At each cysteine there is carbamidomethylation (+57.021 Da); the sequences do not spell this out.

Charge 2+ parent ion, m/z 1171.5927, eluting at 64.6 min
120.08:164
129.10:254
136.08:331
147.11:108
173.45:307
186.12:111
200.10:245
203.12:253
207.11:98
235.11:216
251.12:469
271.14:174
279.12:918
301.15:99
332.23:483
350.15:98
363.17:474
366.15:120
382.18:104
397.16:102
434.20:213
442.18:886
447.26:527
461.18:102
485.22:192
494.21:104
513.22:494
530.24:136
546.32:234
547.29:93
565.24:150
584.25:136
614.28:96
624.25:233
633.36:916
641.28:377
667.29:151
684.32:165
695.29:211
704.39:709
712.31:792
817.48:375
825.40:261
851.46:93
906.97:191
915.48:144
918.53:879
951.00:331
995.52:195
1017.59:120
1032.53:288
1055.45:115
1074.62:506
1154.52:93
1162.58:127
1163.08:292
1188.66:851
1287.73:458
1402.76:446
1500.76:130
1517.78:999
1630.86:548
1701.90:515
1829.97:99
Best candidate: FMYAQAIDDVNGVTLASVDGKK
Confidence: confident, 99%
Mods: none
Error: +3.6 ppm
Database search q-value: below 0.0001
Source protein: Large ribosomal subunit protein uL18 (rplR, A0AA86ANT6)
Protein positions: 41-62
Species: Sulfurospirillum multivorans
Neutral mass: 2341.171 Da
Ions assigned:
120.08:164 Imm-F
129.10:254 y1-18
136.08:331 Imm-Y
147.11:108 y1
173.45:307 ?
186.12:111 internal GK
200.10:245 internal AQ
203.12:253 ?
207.11:98 internal YA-28
235.11:216 internal YA
251.12:469 a2
271.14:174 internal AQA
279.12:918 b2
301.15:99 internal DGK
332.23:483 y3
350.15:98 ?
363.17:474 internal YAQ
366.15:120 internal MYA
382.18:104 ?
397.16:102 ?
434.20:213 internal YAQA
442.18:886 b3
447.26:527 y4
461.18:102 ?
485.22:192 a4
494.21:104 internal MYAQ
513.22:494 b4
530.24:136 ?
546.32:234 y5
547.29:93 ?
565.24:150 ?
584.25:136 ?
614.28:96 ?
624.25:233 b5-17
633.36:916 y6
641.28:377 b5
667.29:151 ?
684.32:165 a6
695.29:211 b6-17
704.39:709 y7
712.31:792 b6
817.48:375 y8
825.40:261 b7
851.46:93 y17^2
906.97:191 y18-17^2
915.48:144 y18^2
918.53:879 y9
951.00:331 y19^2
995.52:195 ?
1017.59:120 y10
1032.53:288 y20^2
1055.45:115 b9
1074.62:506 y11
1154.52:93 b10
1162.58:127 precursor-18^2
1163.08:292 precursor-17^2
1188.66:851 y12
1287.73:458 y13
1402.76:446 y14
1500.76:130 y15-17
1517.78:999 y15
1630.86:548 y16
1701.90:515 y17
1829.97:99 y18

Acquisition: Species in the dataset: Sulfurospirillum multivorans and Sulfurospirillum cavolei NBRC 109482. Experimental condition: material: cells; extract: crude extract, short SDS gel cleanup. Proteolysis: trypsin. Acquisition details: instrument Orbitrap Fusion, fragmentation HCD.